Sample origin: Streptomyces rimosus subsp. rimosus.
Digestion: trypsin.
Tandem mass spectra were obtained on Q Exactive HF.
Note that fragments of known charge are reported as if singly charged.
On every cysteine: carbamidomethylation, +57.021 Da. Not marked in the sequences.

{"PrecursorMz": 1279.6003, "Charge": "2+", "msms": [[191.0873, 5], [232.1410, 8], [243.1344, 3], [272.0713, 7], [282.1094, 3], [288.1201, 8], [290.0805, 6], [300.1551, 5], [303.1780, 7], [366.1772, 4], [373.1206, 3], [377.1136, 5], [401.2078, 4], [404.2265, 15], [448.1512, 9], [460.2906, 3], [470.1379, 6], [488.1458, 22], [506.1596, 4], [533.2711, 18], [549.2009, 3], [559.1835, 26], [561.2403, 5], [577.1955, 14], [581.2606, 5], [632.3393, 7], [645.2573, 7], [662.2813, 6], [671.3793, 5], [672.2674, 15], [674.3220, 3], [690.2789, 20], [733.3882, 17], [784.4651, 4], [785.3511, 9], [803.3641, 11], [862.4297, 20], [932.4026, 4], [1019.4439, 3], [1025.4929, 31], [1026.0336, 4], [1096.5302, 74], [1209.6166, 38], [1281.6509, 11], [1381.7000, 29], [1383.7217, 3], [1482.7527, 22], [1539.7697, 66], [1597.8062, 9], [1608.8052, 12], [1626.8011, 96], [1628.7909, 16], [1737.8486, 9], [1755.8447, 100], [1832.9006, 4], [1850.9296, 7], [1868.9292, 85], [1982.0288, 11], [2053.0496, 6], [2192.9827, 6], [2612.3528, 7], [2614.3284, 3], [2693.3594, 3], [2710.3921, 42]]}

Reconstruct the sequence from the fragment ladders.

Precursor at m/z 1279.6003 and 2+, hence neutral mass 2557.186 Da.

Take water plus a proton (19.018) as the start and read the y series from the C-terminus:
y2 232.1410: +213.1232 = maybe G + R, or N + V; order not shown
y3 303.1780: +71.0370 = A
y4 404.2265: +101.0485 = T
y5 533.2711: +129.0446 = E
y6 632.3393: +99.0682 = V
y7 733.3882: +101.0489 = T
y8 862.4297: +129.0415 = E
y9 1025.4929: +163.0632 = Y
y10 1096.5302: +71.0373 = A
y11 1209.6166: +113.0864 = L/I
y13 1381.7000: +172.0834 = maybe A + T; order not shown
y14 1482.7527: +101.0527 = T
y15 1539.7697: +57.0170 = G
y16 1626.8011: +87.0314 = S
y17 1755.8447: +129.0436 = E
y18 1868.9292: +113.0845 = L/I
y19 1982.0288: +113.0996 = L/I
y20 2053.0496: +71.0208 = A
From the last y ion to the intact peptide (MH+): 505.14 = a stretch of undetermined residues

Beginning at a proton (1.007), read the b ions from the N-terminus:
b2 290.0805: +289.0732 = maybe C(+57.02) + E; order not shown
b4 506.1596: +216.0791 = maybe D + T, or E + S; order not shown
b5 577.1955: +71.0359 = A
b6 690.2789: +113.0834 = L/I
b7 803.3641: +113.0852 = L/I
b8 932.4026: +129.0385 = E
b9 1019.4439: +87.0413 = S

These steps get as far as <289.0732><216.0791>ALLESGT<172.0834>LAYETVETA<213.1232>, leaving the gaps open. Read L as L or I.

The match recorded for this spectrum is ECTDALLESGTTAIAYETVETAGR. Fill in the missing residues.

289.0732 = EC[Carbamidomethyl] (calculated 289.073)
216.0791 = TD (calculated 216.075)
172.0834 = TA (calculated 172.085)
213.1232 = GR (calculated 213.123)
Its calculated mass is 2557.185 Da, and the precursor gives 2557.186.

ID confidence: near certain
Assigned peaks:
y2: 232.1410
internal LE: 243.1344
b2-H2O: 272.0713
internal TDA: 288.1201
b2: 290.0805
internal DAL: 300.1551
y3: 303.1780
b3-H2O: 373.1206
internal CTD: 377.1136
y4: 404.2265
internal CTDA: 448.1512
b4-H2O: 488.1458
b4: 506.1596
y5: 533.2711
a5: 549.2009
b5-H2O: 559.1835
b5: 577.1955
y6: 632.3393
a6: 662.2813
b6-H2O: 672.2674
b6: 690.2789
y7: 733.3882
b7-H2O: 785.3511
b7: 803.3641
y8: 862.4297
b8: 932.4026
b9: 1019.4439
y9: 1025.4929
y10: 1096.5302
y11: 1209.6166
y13: 1381.7000
y14: 1482.7527
y15: 1539.7697
y16-H2O: 1608.8052
y16: 1626.8011
y17-H2O: 1737.8486
y17: 1755.8447
y18-H2O: 1850.9296
y18: 1868.9292
y19: 1982.0288
y20: 2053.0496